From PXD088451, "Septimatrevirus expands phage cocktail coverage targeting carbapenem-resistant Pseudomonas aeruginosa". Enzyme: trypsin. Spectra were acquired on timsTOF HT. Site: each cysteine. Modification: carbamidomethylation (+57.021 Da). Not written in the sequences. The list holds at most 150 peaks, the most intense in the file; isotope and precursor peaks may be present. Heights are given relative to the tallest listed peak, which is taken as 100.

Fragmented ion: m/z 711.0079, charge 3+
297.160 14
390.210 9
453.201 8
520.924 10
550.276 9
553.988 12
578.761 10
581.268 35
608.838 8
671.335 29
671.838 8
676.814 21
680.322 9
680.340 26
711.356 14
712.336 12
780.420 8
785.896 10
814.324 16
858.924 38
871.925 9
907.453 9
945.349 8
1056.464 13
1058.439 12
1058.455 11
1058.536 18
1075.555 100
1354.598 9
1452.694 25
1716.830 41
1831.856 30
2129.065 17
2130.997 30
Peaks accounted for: 1075.555 (y9); 1716.830 (y14); 858.924 (y14++); 581.268 (y4); 1831.856 (y15); 2130.997 (parent); 680.340 (y5); 1058.536 (y9-NH3); 1056.464 (b9); 390.210 (y6++); 907.453 (y7); 453.201 (y3)
Candidates, best first:
- DALDFEVMIPAQVVQYDR and a sodium ion in place of a proton (+21.982 Da), position not fixed by the fragments [40%]
Neutral mass: 2130.002 Da